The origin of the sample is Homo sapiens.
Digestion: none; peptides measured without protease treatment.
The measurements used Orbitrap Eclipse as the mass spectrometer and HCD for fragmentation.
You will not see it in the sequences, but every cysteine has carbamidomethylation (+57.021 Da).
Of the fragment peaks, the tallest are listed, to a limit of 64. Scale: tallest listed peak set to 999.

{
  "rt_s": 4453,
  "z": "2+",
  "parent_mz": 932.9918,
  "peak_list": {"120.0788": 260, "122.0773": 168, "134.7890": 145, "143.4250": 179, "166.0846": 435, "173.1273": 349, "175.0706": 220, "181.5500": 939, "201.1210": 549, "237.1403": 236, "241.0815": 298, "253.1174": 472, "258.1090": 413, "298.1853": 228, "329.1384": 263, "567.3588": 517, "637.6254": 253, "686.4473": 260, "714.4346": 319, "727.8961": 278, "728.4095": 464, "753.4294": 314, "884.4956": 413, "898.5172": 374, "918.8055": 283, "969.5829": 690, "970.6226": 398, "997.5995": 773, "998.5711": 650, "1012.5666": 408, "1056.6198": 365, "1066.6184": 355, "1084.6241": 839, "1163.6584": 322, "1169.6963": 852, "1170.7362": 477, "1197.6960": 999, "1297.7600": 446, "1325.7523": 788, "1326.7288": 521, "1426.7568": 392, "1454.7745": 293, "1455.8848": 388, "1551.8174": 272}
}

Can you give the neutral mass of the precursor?
The value is 1863.969 Da, the product of (m/z − 1.00728) and 2.

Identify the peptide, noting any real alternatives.
LSLPRFPSVSLQEASSF, high

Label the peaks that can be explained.
mz,ion
120.08,imm. F
166.08,y1+
173.13,a2+
175.07,int SS
201.12,b2+
253.12,y2+
258.11,int QE
567.36,b5+
714.43,b6+
727.90,b13++
898.52,b8+
969.58,a9+
997.60,b9+
1056.62,a10+
1066.62,b10-H2O+
1084.62,b10+
1169.70,a11+
1197.70,b11+
1297.76,a12+
1325.75,b12+
1454.77,b13+

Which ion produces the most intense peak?
m/z 1197.6960 is labelled b11+, which refers to the first 11 residues (LSLPRFPSVSL), charge 1+.

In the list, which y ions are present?
y1 and y2.

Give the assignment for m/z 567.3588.
The peak at m/z 567.3588 is b5+: the first 5 residues (LSLPR), charge 1+.